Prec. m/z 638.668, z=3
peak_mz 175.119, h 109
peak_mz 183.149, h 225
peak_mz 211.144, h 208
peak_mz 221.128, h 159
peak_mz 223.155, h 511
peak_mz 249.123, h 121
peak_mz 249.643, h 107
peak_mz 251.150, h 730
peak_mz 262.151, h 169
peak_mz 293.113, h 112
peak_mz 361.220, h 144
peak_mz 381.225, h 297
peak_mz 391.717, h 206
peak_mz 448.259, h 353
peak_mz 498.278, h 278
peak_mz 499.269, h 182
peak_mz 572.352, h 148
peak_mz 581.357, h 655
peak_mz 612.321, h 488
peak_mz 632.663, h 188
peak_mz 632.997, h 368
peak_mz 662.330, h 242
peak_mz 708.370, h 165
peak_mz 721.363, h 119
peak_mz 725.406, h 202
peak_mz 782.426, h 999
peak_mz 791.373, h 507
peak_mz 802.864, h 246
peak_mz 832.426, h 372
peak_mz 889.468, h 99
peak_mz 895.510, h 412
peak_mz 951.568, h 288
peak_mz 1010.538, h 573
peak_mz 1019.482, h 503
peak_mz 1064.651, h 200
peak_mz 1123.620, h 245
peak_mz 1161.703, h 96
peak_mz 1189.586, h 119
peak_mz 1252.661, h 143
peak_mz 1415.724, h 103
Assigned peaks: 175.12 y1+ +R; 262.15 y2+ +S; 361.22 y3+ +V; 498.28 y4+ +H; 249.64 y4++; 612.32 y5+ +N; 725.41 y6+ +L; 782.43 y7+ +G; 391.72 y7++; 895.51 y8+ +L; 448.26 y8++; 1010.54 y9+ +D; 1123.62 y10+ +L; 1252.66 y11+ +E; 1415.72 y12+ +Y; 708.37 y12++; 832.43 y14++ +TF; 251.15 b2+ +HL; 499.27 b4+ +TF; 662.33 b5+ +Y; 791.37 b6+ +E; 1019.48 b8+ +LD; 1189.59 b10+ +LG; 223.16 a2+; 632.66 precursor-H2O+++; 633.00 precursor-NH3+++; 221.13 internal-TF-CO; 249.12 internal-TF; 293.11 internal-YE
Matches:
1) HLTFYELDLGLNHVSR: confident
Bond coverage: 13 of 15; Residues whose order the peaks leave open: H1-L2, T3-F4

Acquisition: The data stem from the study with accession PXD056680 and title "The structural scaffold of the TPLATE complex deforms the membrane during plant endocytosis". The sample analysed here came from Arabidopsis thaliana. The protease used was trypsin.